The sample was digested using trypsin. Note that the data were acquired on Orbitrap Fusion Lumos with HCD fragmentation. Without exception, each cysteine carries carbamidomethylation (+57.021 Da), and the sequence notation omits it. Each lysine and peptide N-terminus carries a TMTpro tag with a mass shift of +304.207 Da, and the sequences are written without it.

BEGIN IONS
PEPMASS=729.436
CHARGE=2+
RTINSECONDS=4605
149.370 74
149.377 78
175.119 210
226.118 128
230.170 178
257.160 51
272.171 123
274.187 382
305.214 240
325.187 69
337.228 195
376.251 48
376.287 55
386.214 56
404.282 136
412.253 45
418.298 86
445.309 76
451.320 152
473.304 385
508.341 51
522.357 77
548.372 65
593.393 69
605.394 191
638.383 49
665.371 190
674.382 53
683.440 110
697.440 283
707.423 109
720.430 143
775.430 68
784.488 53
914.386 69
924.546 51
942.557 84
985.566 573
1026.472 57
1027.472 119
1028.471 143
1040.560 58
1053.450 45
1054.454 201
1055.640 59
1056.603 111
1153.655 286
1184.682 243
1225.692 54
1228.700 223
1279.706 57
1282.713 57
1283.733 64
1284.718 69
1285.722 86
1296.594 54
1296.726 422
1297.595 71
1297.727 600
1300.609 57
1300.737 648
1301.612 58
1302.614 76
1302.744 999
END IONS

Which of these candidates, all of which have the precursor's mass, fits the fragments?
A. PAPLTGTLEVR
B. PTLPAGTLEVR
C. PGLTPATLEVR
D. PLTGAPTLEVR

A, PAPLTGTLEVR. Matched b and y ion counts: 12 for A, 9 for B, 7 for C and 7 for D.

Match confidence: almost certain, 99%
Explained peaks:
| m/z | ion |
|---|---|
| 175.12 | y1 |
| 274.19 | y2 |
| 674.38 | y6 |
| 775.43 | y7 |
| 985.57 | y9 |
| 1056.60 | y10 |
| 473.30 | b2 |
| 683.44 | b4 |
| 784.49 | b5 |
| 942.56 | b7 |
| 1055.64 | b8 |
| 1184.68 | b9 |
| 257.16 | y2-NH3 |
| 924.55 | b7-H2O |
| 445.31 | a2 |
| 720.43 | precursor-H2O++ |
| 305.21 | cleaved tag |